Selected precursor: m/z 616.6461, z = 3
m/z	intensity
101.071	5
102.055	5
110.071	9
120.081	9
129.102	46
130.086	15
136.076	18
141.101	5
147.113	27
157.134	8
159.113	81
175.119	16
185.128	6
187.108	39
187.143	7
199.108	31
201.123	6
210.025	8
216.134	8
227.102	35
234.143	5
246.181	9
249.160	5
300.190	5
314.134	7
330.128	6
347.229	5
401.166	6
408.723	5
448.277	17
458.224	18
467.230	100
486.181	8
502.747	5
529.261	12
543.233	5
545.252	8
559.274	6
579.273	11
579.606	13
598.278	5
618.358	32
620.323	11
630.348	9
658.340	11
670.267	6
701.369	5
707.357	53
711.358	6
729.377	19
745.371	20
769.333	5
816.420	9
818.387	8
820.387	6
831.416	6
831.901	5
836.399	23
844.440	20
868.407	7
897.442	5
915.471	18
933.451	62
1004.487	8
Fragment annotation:
- y9^2, 467.230
- a2, 159.113
- y9, 933.451
- y7, 707.357
- y1-18, 129.102
- b2, 187.108
- int. PE, 227.102
- int. PE-28, 199.108
- y1, 147.113
- y8, 836.399
- b8, 844.440
- b7, 745.371
- y9-18^2, 458.224
- b9, 915.471
- y4, 448.277
- y1-17, 130.086
- y6, 620.323
- y2, 246.181
- b6, 630.348
- y8-18, 818.387
- int. PESGD, 486.181
- y10, 1004.487
- int. SK, 216.134
- int. PES, 314.134
- y16^2, 831.416
- int. LS, 201.123
- int. DDVA, 401.166
- int. DDV, 330.128
- b5-18^2, 249.160
- y10^2, 502.747
- y3, 347.229
- imm. E, 102.055
- b3, 300.190
Peptide matches:
1. SVLSKDDVAPESGDTTVK [secure, 99%]
PTMs: none; Source protein: Ribosomal L1 domain-containing protein 1 (RSL1D1, O76021); Species: Homo sapiens

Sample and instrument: Taxonomy: Homo sapiens. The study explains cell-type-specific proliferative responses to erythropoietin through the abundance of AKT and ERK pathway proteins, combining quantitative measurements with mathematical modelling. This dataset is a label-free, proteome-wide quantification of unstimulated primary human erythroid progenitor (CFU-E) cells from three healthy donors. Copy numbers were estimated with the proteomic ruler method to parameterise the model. The sample: strain: primary erythroid progenitor (CFU-E) cells; material: whole cell lysate; clinical group: healthy donor; treatment: unstimulated, growth factor deprived; method: label-free LC-MS/MS, Q Exactive. Peptides were fragmented with HCD.